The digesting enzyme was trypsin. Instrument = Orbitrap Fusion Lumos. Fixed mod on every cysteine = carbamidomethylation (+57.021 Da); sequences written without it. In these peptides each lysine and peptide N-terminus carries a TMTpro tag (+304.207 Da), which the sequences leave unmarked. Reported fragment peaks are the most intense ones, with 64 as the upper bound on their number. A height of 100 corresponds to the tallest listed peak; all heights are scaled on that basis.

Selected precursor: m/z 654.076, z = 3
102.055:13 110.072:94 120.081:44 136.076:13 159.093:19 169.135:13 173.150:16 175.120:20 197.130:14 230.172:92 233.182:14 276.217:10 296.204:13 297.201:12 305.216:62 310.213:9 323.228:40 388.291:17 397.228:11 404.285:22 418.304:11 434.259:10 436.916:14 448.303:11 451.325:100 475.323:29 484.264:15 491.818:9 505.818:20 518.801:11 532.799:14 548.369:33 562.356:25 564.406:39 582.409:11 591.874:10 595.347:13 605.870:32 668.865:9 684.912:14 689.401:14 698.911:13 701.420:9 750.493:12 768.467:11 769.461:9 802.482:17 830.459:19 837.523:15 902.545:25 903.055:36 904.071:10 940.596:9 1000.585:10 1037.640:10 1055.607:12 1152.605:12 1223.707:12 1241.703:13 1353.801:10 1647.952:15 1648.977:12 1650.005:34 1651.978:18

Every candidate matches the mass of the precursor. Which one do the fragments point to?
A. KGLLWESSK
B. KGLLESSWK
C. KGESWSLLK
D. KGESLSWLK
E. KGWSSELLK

Select D (KGESLSWLK). Matching b and y ions: 2 for A, 2 for B, 6 for C, 10 for D and 4 for E.

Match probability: 0.99
Fragment matches:
* 102.06 = imm. E
* 159.09 = imm. W
* 305.22 = cleaved tag
* 451.33 = y1
* 505.82 = b4++
* 562.36 = b5++
* 564.41 = y2
* 605.87 = b6++
* 698.91 = b7++
* 750.49 = y3
* 837.52 = y4
* 1037.64 = y6
* 1223.71 = y8